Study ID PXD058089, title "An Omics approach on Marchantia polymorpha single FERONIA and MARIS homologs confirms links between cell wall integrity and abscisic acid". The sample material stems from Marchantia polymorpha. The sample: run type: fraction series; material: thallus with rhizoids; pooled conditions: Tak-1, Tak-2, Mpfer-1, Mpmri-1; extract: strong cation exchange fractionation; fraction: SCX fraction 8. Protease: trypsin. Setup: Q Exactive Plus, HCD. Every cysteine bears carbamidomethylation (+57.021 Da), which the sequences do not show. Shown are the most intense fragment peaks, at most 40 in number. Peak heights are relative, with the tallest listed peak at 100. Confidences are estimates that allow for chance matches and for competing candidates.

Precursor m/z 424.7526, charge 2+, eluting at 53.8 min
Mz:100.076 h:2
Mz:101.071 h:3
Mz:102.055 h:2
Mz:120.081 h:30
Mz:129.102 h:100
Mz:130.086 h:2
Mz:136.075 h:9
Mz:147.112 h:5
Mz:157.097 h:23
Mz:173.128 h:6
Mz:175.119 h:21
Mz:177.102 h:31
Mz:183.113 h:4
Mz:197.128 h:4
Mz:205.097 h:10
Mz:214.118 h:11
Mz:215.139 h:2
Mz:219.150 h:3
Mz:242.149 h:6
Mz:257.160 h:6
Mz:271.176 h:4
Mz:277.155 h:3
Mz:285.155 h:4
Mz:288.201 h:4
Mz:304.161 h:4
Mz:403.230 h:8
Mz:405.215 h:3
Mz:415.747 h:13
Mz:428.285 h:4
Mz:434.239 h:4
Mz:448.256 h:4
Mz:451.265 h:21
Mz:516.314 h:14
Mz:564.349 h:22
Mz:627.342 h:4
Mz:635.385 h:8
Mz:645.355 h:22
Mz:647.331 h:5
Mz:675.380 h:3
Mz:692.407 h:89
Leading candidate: GVGAIYLR 0.99
Elemental formula: C39H65N11O10; Calculated monoisotopic mass: 847.4916 Da; Mass error: -1.1 ppm; Explained intensity: 67%; Bond coverage: 6 of 7; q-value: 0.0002; Precursor neutral mass: 847.491 Da
Marked peaks:
m/z 175.119: y(1)
m/z 288.201: y(2)
m/z 451.265: y(3)
m/z 564.349: y(4)
m/z 635.385: y(5)
m/z 692.407: y(6)
m/z 157.097: b(2)
m/z 214.118: b(3)
m/z 285.155: b(4)
m/z 271.176: y(2)-NH3
m/z 434.239: y(3)-NH3
m/z 675.380: y(6)-NH3
m/z 129.102: a(2)
m/z 257.160: a(4)
m/z 415.747: p-H2O^2+
m/z 242.149: int. GAI
m/z 277.155: int. IY
m/z 405.215: int. GAIY
m/z 136.075: imm(Y)